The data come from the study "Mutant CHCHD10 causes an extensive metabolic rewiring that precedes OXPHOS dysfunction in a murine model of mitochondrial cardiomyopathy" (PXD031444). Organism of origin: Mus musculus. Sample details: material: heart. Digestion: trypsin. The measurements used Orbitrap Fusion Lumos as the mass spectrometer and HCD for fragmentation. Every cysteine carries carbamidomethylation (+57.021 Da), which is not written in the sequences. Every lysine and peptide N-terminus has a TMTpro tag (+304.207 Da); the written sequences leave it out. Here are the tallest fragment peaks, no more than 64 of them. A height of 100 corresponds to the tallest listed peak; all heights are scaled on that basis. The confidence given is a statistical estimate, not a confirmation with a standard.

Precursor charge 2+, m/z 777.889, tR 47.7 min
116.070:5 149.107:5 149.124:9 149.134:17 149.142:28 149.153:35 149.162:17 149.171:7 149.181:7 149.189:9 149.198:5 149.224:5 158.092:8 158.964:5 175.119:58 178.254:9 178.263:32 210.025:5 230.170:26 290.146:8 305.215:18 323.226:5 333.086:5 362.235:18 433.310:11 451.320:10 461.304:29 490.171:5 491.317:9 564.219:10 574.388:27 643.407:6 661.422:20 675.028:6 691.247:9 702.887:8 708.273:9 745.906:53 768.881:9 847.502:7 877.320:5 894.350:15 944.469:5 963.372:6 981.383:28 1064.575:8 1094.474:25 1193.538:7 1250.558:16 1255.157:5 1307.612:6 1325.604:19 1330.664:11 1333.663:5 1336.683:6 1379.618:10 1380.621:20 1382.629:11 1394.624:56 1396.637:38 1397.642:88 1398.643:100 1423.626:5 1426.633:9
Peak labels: 158.092 -> y1-NH3, 175.119 -> y1, 290.146 -> y2, 305.215 -> whole tag, 333.086 -> internal CGD, 362.235 -> b1, 433.310 -> a2, 461.304 -> b2, 490.171 -> y4-NH3, 564.219 -> y5, 574.388 -> b3, 643.407 -> b4-H2O, 661.422 -> b4, 691.247 -> y7-NH3, 708.273 -> y7, 768.881 -> prec-H2O^2, 847.502 -> b5, 877.320 -> y8-NH3, 894.350 -> y8, 963.372 -> y9-H2O, 981.383 -> y9, 1094.474 -> y10, 1193.538 -> y11
Match: GVISWGSGCGDR
Posterior probability: 99%
Molecular formula: C59[13C]7H104N18[15N]2O21S
Calculated monoisotopic mass: 1553.7581 Da
Explained intensity: 32%
Backbone bonds with an ion: 8 of 11
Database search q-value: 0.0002
Protein: Coagulation factor XII (F12, Q80YC5)
Taxon: Mus musculus
Observed mass: 1553.763 Da
Stretches of unproven order: G6-S7, G8-G10